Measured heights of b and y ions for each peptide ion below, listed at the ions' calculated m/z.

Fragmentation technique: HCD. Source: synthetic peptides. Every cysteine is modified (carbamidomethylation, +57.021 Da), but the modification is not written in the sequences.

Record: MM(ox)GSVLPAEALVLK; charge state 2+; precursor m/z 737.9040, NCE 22
147.113 3 y1
260.197 7 y2
279.083 42 b2
336.105 9 b3
359.265 3 y3
423.137 15 b4
472.349 2 y4
522.205 22 b5
543.386 4 y5
635.289 37 b6
672.384 17 y13(2+)
743.466 2 y7
840.519 100 y8
932.422 1 b9
953.603 42 y9
1003.459 1 b10
1052.671 15 y10
1116.543 2 b11
1139.703 5 y11
1196.725 41 y12
1215.611 2 b12

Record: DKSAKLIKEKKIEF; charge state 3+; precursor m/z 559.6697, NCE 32
166.086 24 y1
244.129 19 b2
295.129 5 y2
322.192 4 b6(2+)
331.161 5 b3
378.734 4 b7(2+)
402.198 4 b4
408.213 2 y3
442.782 4 b8(2+)
461.274 10 y7(2+)
507.303 2 b9(2+)
517.816 4 y8(2+)
530.293 6 b5
536.308 8 y4
571.351 3 b10(2+)
574.358 4 y9(2+)
635.398 23 b11(2+)
643.377 11 b6
664.403 9 y5
673.924 15 y11(2+)
691.940 11 b12(2+)
717.440 100 y12(2+)
756.461 22 b7
793.445 12 y6
921.540 12 y7
1034.625 5 y8
1147.708 2 y9

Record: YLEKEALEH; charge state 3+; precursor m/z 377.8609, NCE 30
156.077 100 y1
285.119 20 y2
363.693 31 y6(2+)
398.203 20 y3
428.214 14 y7(2+)
469.241 25 y4
484.756 34 y8(2+)
598.283 35 y5
726.378 25 y6

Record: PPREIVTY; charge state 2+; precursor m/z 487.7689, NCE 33
182.081 99 y1
240.632 21 b4(2+)
283.129 67 y2
297.174 25 b5(2+)
346.708 31 b6(2+)
351.214 4 b3
397.232 15 b7(2+)
480.257 17 b4
593.341 68 b5
692.409 100 b6
780.425 3 y6
793.457 23 b7
877.478 67 y7

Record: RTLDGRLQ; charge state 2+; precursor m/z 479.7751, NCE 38
147.076 44 y1
260.160 12 y2
350.198 52 b6(2+)
371.240 17 b3
406.741 7 b7(2+)
473.283 100 y4
486.267 78 b4
543.289 30 b5
588.310 22 y5
701.394 30 y6
802.442 47 y7

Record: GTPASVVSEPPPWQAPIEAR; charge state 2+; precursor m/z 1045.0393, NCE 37
175.119 5 y1
246.156 6 y2
256.129 14 b3
327.166 5 b4
414.198 1 b5
582.812 13 y10(2+)
585.336 11 y5
631.338 3 y11(2+)
656.373 9 y6
784.431 3 y7
970.510 3 y8
1016.529 1 y19(2+)
1067.563 12 y9
1164.616 14 y10
1261.669 100 y11
1390.711 4 y12
1477.743 14 y13
1576.812 10 y14

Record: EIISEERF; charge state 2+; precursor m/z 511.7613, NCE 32
166.086 11 y1
243.134 17 b2
322.187 4 y2
334.156 1 y5(2+)
390.698 2 y6(2+)
451.230 21 y3
580.273 18 y4
667.305 100 y5
780.389 63 y6

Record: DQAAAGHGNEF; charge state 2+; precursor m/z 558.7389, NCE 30
166.086 19 y1
244.093 100 b2
315.130 40 b3
386.167 9 b4
476.199 2 b10(2+)
603.252 9 y5
651.284 2 b7
660.274 18 y6
708.306 14 b8
731.311 28 y7
802.348 41 y8
822.349 5 b9
873.385 65 y9
951.391 9 b10

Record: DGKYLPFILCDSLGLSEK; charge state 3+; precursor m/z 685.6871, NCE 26
147.113 6 y1
301.151 2 b3
337.679 17 b6(2+)
363.187 25 y3
411.213 8 b7(2+)
464.214 2 b4
467.755 22 b8(2+)
476.271 6 y4
504.737 26 y9(2+)
524.297 9 b9(2+)
533.293 35 y5
561.279 30 y10(2+)
577.298 37 b5
617.821 3 y11(2+)
646.377 15 y6
674.351 7 b6
733.409 22 y7
739.882 15 y13(2+)
790.395 4 b14(2+)
821.419 92 b7
848.436 59 y8
934.503 84 b8
1008.467 100 y9
1047.587 18 b9
1121.551 52 y10
1234.635 6 y11

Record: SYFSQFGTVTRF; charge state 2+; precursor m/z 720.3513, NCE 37
166.086 18 y1
251.103 62 b2
322.187 8 y2
398.171 12 b3
423.235 19 y3
485.203 5 b4
522.303 16 y4
623.351 14 y5
680.373 100 y6
827.441 85 y7
955.500 30 y8
1042.532 82 y9
1189.600 42 y10

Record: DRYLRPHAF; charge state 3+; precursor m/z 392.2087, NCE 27
166.086 29 y1
237.123 10 y2
272.135 1 b2
314.172 2 y5(2+)
352.696 4 b5(2+)
401.222 3 b6(2+)
469.751 100 b7(2+)
471.235 1 y4
505.270 27 b8(2+)
548.283 1 b4
801.437 2 b6

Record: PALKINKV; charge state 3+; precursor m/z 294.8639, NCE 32
118.086 18 y1
169.097 100 b2
246.181 44 y2
282.181 31 b3
301.205 10 y5(2+)
357.747 8 y6(2+)
360.224 43 y3
383.253 4 b7(2+)
393.266 4 y7(2+)
410.276 7 b4
473.308 22 y4
601.403 34 y5